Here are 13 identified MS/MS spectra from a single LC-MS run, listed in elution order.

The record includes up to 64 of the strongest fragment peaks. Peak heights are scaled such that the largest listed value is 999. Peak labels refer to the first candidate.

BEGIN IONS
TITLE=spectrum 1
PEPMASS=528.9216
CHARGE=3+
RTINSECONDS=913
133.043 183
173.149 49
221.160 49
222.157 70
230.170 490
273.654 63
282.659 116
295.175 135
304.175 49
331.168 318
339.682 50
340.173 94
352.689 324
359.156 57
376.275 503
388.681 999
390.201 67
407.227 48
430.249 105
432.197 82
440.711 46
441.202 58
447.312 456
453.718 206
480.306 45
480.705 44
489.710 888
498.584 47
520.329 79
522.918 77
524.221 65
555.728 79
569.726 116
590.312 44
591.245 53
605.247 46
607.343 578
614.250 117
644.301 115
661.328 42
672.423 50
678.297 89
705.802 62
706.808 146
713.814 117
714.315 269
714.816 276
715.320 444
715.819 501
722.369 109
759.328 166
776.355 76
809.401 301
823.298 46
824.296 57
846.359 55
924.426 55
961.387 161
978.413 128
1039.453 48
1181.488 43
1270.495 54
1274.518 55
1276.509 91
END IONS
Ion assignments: 388.681 b4^2, 489.710 b6^2, 607.343 y3, 376.275 y1, 230.170 whole tag, 447.312 y2, 331.168 b3^2, 809.401 y5, 133.043 imm C(cam), 759.328 b4-NH3, 961.387 b6-NH3, 978.413 b6, 569.726 b7^2, 644.301 b3-NH3, 722.369 y4, 432.197 b5^2, 522.918 parent-H2O^3, 776.355 b4, 390.201 b1, 273.654 b2^2, 924.426 y6, 846.359 b5-NH3, 304.175 y3^2, 1039.453 y7, 605.247 b8^2, 590.312 y3-NH3, 480.705 b6-H2O^2, 661.328 b3
Best hit: (tmt)-C(cam)RDDSDC(cam)AK(tmt) - 0.99
Monoisotopic mass: 1583.7438 Da
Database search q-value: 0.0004
Protein match: Disintegrin and metalloproteinase domain-containing protein 10 (Adam10, Q10743)

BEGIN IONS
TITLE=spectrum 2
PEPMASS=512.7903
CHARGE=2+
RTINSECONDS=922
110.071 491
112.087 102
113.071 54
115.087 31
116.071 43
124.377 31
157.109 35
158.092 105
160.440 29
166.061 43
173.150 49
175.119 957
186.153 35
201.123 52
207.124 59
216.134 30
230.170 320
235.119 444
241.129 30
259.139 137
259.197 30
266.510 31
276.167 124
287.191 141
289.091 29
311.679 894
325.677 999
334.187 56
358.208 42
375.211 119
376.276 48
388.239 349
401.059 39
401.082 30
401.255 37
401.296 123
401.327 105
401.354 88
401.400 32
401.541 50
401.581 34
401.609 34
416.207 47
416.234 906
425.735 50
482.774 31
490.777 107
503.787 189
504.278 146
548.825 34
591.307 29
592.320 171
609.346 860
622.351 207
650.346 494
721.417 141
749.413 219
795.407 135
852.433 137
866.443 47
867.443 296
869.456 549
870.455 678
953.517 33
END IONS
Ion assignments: 325.677 b4^2, 175.119 y1, 416.234 b2, 609.346 y5, 650.346 b4, 110.071 imm H, 235.119 internal PH, 388.239 a2, 230.170 whole tag, 749.413 b5, 622.351 a4, 503.787 parent-H2O^2, 592.320 y5-NH3, 504.278 parent-NH3^2, 287.191 b1, 721.417 a5, 259.139 y2-NH3, 276.167 y2, 375.211 b5^2, 158.092 y1-NH3, 112.087 imm R-NH3, 207.124 internal PH-CO, 334.187 internal PHV, 201.123 internal VT, 425.735 b6^2, 358.208 y3-NH3, 157.109 y1-H2O, 259.197 a1
Best hit: (tmt)-GEPHVTR - 0.85
Monoisotopic mass: 1023.5664 Da
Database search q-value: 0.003

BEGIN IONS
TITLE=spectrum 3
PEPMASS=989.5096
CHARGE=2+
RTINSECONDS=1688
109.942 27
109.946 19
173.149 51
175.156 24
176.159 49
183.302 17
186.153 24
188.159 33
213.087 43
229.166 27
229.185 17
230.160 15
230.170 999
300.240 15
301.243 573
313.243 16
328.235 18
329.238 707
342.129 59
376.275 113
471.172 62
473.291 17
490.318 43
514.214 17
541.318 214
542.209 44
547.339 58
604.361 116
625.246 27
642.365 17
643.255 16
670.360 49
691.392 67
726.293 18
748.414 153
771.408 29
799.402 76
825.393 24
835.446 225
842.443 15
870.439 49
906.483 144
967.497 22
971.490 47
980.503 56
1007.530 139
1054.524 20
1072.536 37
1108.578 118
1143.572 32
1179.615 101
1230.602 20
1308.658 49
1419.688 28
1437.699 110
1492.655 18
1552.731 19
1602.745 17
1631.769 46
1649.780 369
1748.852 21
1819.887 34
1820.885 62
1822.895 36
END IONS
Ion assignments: 230.170 whole tag, 329.238 b1, 301.243 a1, 1649.780 y15, 835.446 y7, 541.318 b3, 748.414 y6, 906.483 y8, 1007.530 y9, 1108.578 y10, 604.361 y4, 376.275 y1, 1437.699 y13, 1179.615 y11, 799.402 b5, 691.392 y5, 471.172 internal PDEE, 342.129 internal PDE, 547.339 y3, 980.503 parent-H2O^2, 670.360 b4, 870.439 b6, 1308.658 y12, 971.490 b7, 1631.769 y15-H2O, 542.209 internal PDEEA, 213.087 internal PD, 490.318 y2, 1072.536 b8, 1143.572 b9, 771.408 a5, 1419.688 y13-H2O, 825.393 y15^2, 1054.524 b8-H2O, 1230.602 b10, 1552.731 y14, 642.365 a4, 473.291 y2-NH3, 1602.745 b15, 643.255 internal PDEEAT, 842.443 a6
Best hit: (tmt)-VPDEEATTASGSGGNK(tmt) - 0.99
Monoisotopic mass: 1977.0057 Da
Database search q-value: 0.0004
Protein match: Leukosialin (Spn, P13838)

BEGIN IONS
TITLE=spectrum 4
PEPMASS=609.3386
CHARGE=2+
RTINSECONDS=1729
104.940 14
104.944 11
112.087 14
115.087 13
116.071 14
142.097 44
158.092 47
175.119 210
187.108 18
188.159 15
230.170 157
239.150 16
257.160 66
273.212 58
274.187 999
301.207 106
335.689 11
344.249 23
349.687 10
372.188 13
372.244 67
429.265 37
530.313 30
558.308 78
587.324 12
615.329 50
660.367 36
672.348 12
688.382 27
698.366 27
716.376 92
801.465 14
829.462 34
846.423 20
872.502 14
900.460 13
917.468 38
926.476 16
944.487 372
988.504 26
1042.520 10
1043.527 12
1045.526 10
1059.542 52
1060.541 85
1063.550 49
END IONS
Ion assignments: 274.187 y2, 944.487 b8, 175.119 y1, 230.170 whole tag, 301.207 b1, 716.376 b6, 558.308 b4, 372.244 b2, 257.160 y2-NH3, 273.212 a1, 615.329 b5, 158.092 y1-NH3, 917.468 y9, 429.265 b3, 660.367 y6, 829.462 b7, 530.313 a4, 698.366 b6-H2O, 688.382 a6, 344.249 a2, 846.423 y8, 926.476 b8-H2O, 801.465 a7, 112.087 imm R-NH3, 372.188 y3-NH3
Best hit: (tmt)-AAGEGTLDVR - 0.99
Monoisotopic mass: 1216.6615 Da
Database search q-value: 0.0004
Protein match: LRR binding FLII interacting protein 1 (Lrrfip1, A0A8I6A6Y5)

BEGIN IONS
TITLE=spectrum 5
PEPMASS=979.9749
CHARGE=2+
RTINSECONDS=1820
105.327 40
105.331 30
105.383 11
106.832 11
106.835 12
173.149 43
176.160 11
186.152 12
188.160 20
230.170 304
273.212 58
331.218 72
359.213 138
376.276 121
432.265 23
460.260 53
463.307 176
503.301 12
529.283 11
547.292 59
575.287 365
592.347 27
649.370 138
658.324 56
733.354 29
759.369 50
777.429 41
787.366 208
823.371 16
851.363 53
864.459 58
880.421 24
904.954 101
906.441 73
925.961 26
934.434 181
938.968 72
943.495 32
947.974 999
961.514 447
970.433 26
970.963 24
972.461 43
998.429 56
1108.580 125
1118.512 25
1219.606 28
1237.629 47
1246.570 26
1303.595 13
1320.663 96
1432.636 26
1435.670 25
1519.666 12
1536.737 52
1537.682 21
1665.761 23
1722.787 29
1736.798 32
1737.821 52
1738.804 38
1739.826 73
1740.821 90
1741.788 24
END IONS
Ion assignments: 947.974 parent-CH4SO^2, 961.514 y7, 575.287 b3, 230.170 whole tag, 787.366 b5-CH4SO, 934.434 b6-CH4SO, 463.307 y2, 359.213 b1, 649.370 y4, 1108.580 y8, 376.276 y1, 1320.663 y10-CH4SO, 331.218 a1, 547.292 a3, 864.459 y6, 658.324 b4-CH4SO, 998.429 b6, 851.363 b5, 460.260 b2, 1536.737 y12-CH4SO, 1237.629 y9, 777.429 y5, 943.495 y7-H2O, 1219.606 y9-H2O, 592.347 y3, 1432.636 b11-CH4SO, 1246.570 b9-CH4SO, 970.433 a6, 1118.512 b8-CH4SO, 970.963 parent-H2O^2, 432.265 a2, 823.371 a5, 1303.595 b10-CH4SO, 1519.666 b12-CH4SO
Best hit: (tmt)-ETDM(ox)EFPSQGESK(tmt) - 0.99
Monoisotopic mass: 1957.9345 Da
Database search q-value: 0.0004

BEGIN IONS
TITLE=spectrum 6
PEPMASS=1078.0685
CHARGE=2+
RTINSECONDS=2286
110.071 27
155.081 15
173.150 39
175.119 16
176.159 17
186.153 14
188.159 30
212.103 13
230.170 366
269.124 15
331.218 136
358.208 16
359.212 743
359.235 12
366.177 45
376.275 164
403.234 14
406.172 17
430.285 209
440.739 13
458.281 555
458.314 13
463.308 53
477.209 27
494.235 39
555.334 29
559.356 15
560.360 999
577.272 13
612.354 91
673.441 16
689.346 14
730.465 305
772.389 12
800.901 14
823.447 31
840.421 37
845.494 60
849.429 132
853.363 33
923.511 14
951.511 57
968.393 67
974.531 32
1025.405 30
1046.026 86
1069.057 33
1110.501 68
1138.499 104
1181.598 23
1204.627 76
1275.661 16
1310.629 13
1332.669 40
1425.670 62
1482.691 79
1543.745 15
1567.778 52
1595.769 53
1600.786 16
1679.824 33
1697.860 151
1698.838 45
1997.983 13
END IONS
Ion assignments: 560.360 y3, 359.212 b1, 458.281 b2, 230.170 whole tag, 730.465 y5, 430.285 a2, 376.275 y1, 1697.860 y15, 331.218 a1, 849.429 y15^2, 612.354 b4, 1482.691 b13, 1204.627 y9, 1425.670 b12, 845.494 y6, 951.511 b8, 1595.769 b14, 463.308 y2, 1567.778 a14, 366.177 internal PGPN, 1332.669 y11, 494.235 internal PGPNGA, 840.421 y15-H2O^2, 1069.057 parent-H2O^2, 1679.824 y15-H2O, 974.531 y7, 823.447 b6, 555.334 b3, 1181.598 b10, 1600.786 y14, 1275.661 y10, 673.441 y4, 269.124 internal GPN, 155.081 internal PG, 923.511 a8, 800.901 y14^2, 212.103 internal PN, 1310.629 b11, 772.389 y13^2
Best hit: (tmt)-EVPGPNGATEEDGIPSK(tmt) - 0.99
Monoisotopic mass: 2154.1210 Da
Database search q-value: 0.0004
Protein match: Choline-phosphate cytidylyltransferase A (Pcyt1a, P19836)

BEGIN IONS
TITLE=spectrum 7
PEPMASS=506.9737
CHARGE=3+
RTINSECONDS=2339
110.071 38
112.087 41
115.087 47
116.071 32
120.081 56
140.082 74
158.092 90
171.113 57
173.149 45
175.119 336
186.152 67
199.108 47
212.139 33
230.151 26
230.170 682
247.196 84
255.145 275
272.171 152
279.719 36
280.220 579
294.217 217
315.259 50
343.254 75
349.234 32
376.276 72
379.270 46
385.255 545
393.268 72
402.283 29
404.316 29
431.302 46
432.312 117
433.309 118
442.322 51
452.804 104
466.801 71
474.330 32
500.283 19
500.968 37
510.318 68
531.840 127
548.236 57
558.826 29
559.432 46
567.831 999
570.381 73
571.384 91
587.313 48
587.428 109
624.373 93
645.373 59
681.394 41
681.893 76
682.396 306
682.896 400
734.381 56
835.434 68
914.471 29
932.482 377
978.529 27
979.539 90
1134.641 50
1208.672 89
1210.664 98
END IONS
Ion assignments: 567.831 b6^2, 230.170 whole tag, 385.255 y3, 932.482 y8, 175.119 y1, 255.145 y2-NH3, 294.217 b1^2, 272.171 y2, 587.428 b1, 624.373 b7^2, 158.092 y1-NH3, 393.268 b3^2, 466.801 b4^2, 510.318 b5^2, 835.434 y7, 171.113 internal PT-CO, 548.236 internal PTFSD, 120.081 imm F, 734.381 y6, 587.313 y5, 199.108 internal PT, 559.432 a1, 112.087 imm R-NH3, 500.968 parent-H2O^3, 914.471 y8-H2O, 558.826 b6-H2O^2, 500.283 y4
Best hit: (tmt)-K(tmt)PTFSDLPR - 0.99
Monoisotopic mass: 1517.8972 Da
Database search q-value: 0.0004
Protein match: SH3 domain-binding protein 2 (Sh3bp2, A0A8I6A9V6)

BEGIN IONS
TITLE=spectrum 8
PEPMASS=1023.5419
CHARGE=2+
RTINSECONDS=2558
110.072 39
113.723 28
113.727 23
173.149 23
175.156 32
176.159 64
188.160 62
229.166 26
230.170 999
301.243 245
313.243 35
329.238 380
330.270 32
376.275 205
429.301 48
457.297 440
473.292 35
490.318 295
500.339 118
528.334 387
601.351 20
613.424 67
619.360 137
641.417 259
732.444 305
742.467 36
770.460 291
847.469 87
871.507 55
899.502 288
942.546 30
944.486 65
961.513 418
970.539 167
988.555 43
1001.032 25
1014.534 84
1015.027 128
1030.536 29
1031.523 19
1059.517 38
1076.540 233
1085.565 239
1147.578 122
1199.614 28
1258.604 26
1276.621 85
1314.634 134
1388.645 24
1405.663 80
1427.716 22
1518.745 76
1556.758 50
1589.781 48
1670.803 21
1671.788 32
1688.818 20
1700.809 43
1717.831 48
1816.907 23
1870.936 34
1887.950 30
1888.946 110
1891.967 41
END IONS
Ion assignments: 230.170 whole tag, 457.297 b2, 961.513 y6, 528.334 b3, 329.238 b1, 732.444 y4, 490.318 y2, 770.460 b5, 899.502 b6, 641.417 b4, 301.243 a1, 376.275 y1, 970.539 b7, 619.360 y3, 1015.027 parent-NH3^2 13C, 500.339 a3, 847.469 y5, 1014.534 parent-NH3^2, 613.424 a4, 944.486 y6-NH3, 871.507 a6, 429.301 a2, 742.467 a5, 473.292 y2-NH3, 942.546 a7, 1258.604 y9-NH3, 601.351 y3-H2O
Best hit: (tmt)-VQALEEANNDLENK(tmt) as its M+1 isotope - 0.90
Monoisotopic mass: 2044.0842 Da

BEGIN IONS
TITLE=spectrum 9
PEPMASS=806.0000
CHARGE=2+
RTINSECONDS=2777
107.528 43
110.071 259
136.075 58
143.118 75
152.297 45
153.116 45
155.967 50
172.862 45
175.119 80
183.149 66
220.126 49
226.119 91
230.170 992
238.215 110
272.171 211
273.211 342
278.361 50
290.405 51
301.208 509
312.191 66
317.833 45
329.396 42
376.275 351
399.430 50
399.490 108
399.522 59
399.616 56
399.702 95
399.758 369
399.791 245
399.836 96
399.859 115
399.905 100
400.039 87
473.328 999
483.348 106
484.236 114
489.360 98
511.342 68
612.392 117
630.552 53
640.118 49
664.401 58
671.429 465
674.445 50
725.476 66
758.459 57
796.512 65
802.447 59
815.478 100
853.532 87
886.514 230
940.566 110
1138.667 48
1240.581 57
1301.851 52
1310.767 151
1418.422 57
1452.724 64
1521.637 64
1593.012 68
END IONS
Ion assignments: 473.328 y2, 230.170 whole tag, 301.208 b1, 671.429 y4, 376.275 y1, 273.211 a1, 886.514 y7, 612.392 b4, 940.566 b8, 483.348 a3, 815.478 y6, 853.532 b7, 511.342 b3, 312.191 internal PLT, 725.476 b5, 796.512 b6, 758.459 y5, 1138.667 b10
Best hit: (tmt)-APLTLAGSPTPK(tmt) - 0.99
Monoisotopic mass: 1609.9809 Da
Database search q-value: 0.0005
Protein match: WIZ zinc finger (Wiz, A0A8I5ZPR7)

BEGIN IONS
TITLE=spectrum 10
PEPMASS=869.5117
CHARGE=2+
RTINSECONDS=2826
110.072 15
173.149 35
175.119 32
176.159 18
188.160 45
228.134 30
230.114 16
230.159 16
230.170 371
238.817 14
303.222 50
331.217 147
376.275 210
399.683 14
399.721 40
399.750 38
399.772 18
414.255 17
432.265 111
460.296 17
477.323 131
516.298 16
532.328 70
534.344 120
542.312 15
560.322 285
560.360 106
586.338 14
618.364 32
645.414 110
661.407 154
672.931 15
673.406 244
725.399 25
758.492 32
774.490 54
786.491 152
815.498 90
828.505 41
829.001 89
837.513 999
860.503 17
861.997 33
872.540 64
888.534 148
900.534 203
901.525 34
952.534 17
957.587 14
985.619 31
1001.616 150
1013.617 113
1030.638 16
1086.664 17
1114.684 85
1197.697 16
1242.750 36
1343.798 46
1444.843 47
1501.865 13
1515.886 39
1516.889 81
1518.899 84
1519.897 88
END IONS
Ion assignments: 837.513 parent-CH4SO^2, 230.170 whole tag, 560.322 b3, 673.406 b4, 376.275 y1, 900.534 b6, 661.407 y4-CH4SO, 786.491 b5, 1001.616 y7-CH4SO, 888.534 y6-CH4SO, 331.217 b1, 477.323 y2, 1013.617 b7, 432.265 b2, 645.414 a4, 560.360 y3-CH4SO, 532.328 a3, 872.540 a6, 774.490 y5-CH4SO, 303.222 a1, 758.492 a5, 985.619 a7, 725.399 y4, 952.534 y6, 860.503 parent-H2O^2, 460.296 y2-NH3, 414.255 b2-H2O, 1197.697 b9-CH4SO, 542.312 b3-H2O
Best hit: (tmt)-TTQIINITM(ox)TK(tmt) - 0.99
Monoisotopic mass: 1737.0112 Da
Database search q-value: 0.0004
Protein match: Nuclear mitotic apparatus protein 1 (Numa1, F1LW91)

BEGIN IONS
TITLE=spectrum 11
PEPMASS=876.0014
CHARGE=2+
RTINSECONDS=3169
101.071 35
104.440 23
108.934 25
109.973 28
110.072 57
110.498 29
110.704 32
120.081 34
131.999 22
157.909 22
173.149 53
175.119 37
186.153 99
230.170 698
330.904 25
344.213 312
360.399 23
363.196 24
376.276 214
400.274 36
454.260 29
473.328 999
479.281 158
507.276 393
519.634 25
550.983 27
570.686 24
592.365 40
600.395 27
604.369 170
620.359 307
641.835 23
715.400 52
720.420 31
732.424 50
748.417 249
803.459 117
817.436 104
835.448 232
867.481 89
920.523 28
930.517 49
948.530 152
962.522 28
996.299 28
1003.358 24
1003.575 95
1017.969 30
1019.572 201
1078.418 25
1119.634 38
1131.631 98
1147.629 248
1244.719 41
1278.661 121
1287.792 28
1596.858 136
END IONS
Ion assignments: 473.328 y2, 230.170 whole tag, 507.276 b2, 344.213 b1, 620.359 b3, 748.417 b4, 1147.629 b8, 835.448 b5, 376.276 y1, 1019.572 b7, 604.369 y3, 479.281 a2, 948.530 b6, 1278.661 b9, 803.459 y5, 817.436 b5-H2O, 1131.631 y8, 1003.575 y7, 867.481 parent-NH3^2, 715.400 y4-NH3, 732.424 y4, 930.517 b6-H2O, 1244.719 y9, 592.365 a3, 1119.634 a8, 101.071 imm Q, 720.420 a4
Best hit: (tmt)-NYIQSLAQMPK(tmt) - 0.99
Monoisotopic mass: 1749.9853 Da
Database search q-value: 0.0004
Protein match: Mitogen-activated protein kinase 14 (Mapk14, P70618)

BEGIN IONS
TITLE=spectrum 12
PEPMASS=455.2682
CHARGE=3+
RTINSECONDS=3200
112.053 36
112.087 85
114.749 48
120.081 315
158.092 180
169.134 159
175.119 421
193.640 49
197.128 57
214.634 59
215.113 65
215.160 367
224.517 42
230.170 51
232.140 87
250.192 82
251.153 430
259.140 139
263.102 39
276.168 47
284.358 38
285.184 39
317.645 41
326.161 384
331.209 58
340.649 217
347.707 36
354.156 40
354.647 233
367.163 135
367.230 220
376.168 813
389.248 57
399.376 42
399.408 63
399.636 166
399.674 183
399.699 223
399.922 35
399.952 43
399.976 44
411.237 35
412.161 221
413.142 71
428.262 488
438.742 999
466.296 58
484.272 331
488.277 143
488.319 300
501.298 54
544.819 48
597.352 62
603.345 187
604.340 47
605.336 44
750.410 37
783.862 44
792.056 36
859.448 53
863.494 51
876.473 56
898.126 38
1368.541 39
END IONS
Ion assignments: 438.742 b5^2, 251.153 b2^2, 175.119 y1, 484.272 b2-NH3, 120.081 imm F, 488.319 y4, 603.345 y5, 158.092 y1-NH3, 488.277 b6^2, 259.140 y2-NH3, 112.087 imm R-NH3, 597.352 b3-NH3, 389.248 y3, 876.473 b5, 501.298 b2, 859.448 b5-NH3, 230.170 whole tag, 863.494 y7, 193.640 b1^2, 544.819 b7^2, 276.168 y2, 263.102 internal FD, 750.410 y6
Best hit: (tmt)-RDIFDVLTR - 0.99
Monoisotopic mass: 1362.7822 Da
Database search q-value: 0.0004
Protein match: Myotubularin (Mtm1, Q6AXQ4)

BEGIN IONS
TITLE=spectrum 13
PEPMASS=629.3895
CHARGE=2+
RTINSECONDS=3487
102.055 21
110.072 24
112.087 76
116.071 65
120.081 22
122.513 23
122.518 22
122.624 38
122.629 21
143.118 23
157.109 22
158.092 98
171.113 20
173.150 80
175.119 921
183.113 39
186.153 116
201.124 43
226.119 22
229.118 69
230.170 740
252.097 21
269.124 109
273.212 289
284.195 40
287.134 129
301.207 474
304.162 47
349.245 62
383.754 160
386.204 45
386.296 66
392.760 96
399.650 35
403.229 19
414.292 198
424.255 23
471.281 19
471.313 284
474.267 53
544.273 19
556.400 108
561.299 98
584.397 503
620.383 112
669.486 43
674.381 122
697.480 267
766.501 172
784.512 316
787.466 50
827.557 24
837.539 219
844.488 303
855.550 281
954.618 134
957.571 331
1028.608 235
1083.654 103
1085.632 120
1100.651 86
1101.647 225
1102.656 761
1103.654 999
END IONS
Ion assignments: 175.119 y1, 230.170 whole tag, 584.397 b4, 301.207 b1, 957.571 y9, 784.512 b6, 844.488 y8, 273.212 a1, 471.313 b3, 855.550 b7, 697.480 b5, 837.539 b7-H2O, 414.292 b2, 766.501 b6-H2O, 954.618 b8, 287.134 y2-NH3, 674.381 y6, 620.383 parent-H2O^2, 556.400 a4, 1083.654 b9, 158.092 y1-NH3, 561.299 y5, 112.087 imm R-NH3, 229.118 internal VE, 386.296 a2, 474.267 y4, 787.466 y7, 304.162 y2, 386.204 y3-NH3, 669.486 a5, 201.124 internal LS, 284.195 internal LGL, 183.113 internal LS-H2O, 827.557 a7, 143.118 internal LG-CO, 157.109 y1-H2O, 102.055 imm E, 171.113 internal LG, 403.229 y3, 544.273 y5-NH3
Best hit: (tmt)-ALGLLSAVER - 0.99
Monoisotopic mass: 1256.7655 Da
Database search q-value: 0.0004
Protein match: DENN domain containing 4B (Dennd4b, F1LTT7)

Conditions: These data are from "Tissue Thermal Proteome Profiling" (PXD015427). The sample originates from Rattus norvegicus. enzyme=trypsin. Tandem mass spectra were obtained on Q Exactive by means of HCD fragmentation.